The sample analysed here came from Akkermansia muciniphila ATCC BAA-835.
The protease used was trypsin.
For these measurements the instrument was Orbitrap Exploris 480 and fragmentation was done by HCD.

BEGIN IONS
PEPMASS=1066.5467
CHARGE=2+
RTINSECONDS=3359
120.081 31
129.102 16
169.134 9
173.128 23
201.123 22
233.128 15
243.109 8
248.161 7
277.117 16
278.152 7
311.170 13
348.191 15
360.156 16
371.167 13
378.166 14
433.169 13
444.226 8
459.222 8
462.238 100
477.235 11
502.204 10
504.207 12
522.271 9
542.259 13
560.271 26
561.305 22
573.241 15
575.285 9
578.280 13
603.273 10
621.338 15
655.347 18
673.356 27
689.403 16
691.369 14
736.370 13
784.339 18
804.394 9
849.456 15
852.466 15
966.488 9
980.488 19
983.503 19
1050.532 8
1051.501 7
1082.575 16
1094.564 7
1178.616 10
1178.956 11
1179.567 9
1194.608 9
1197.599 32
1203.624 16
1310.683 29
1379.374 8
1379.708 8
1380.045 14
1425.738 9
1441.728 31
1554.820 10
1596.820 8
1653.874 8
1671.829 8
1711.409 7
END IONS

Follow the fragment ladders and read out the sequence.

The precursor, m/z 1066.5467 with charge state 2+, has neutral mass 2131.079 Da.

y ions, from the C-terminus, starting at water plus a proton (19.018):
y2 278.152: +259.134 = perhaps K + M (order unknown)
y4 462.238: +184.086 = perhaps P + S (order unknown)
y5 561.305: +99.067 = V
y6 689.403: +128.098 = K
y7 852.466: +163.063 = Y
y8 983.503: +131.037 = M
y9 1082.575: +99.072 = V
y10 1197.599: +115.024 = D
y11 1310.683: +113.084 = L/I
y12 1441.728: +131.045 = M
y13 1554.820: +113.092 = L/I
Subtracting the last y ion from MH+: 577.27 = residues left unassigned

The b series is read from the N-terminus and starts from a proton (1.007):
b2 201.123: +200.116 = perhaps L/I + S, or T + V (order unknown)
b3 348.191: +147.068 = F
b4 477.235: +129.044 = E
b5 578.280: +101.045 = T
b6 691.369: +113.089 = L/I

These singly charged ions give only part of the sequence: <200.116>FETLMLDVMYKV<184.086><259.134>. Read L as L or I.

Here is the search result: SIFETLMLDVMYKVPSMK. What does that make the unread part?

Gap 200.116 -> SI (200.116)
Gap 184.086 -> PS (184.085)
Gap 259.134 -> MK (259.135)
Calculated mass 2131.077 Da; observed 2131.079 Da.

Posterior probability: 99%
Peak identities: 120.081 = F immonium, 129.102 = y1-18, 173.128 = a2, 201.123 = b2, 277.117 = internal-FE, 278.152 = y2, 348.191 = b3, 360.156 = internal-MLD, 378.166 = internal-FET, 444.226 = y4-18, 459.222 = b4-18, 462.238 = y4, 477.235 = b4, 522.271 = internal-VMYK, 560.271 = b5-18, 561.305 = y5, 578.280 = b5, 673.356 = b6-18, 689.403 = y6, 691.369 = b6, 804.394 = b7-18, 852.466 = y7, 966.488 = y16(2+), 983.503 = y8, 1082.575 = y9, 1197.599 = y10, 1310.683 = y11, 1441.728 = y12, 1554.820 = y13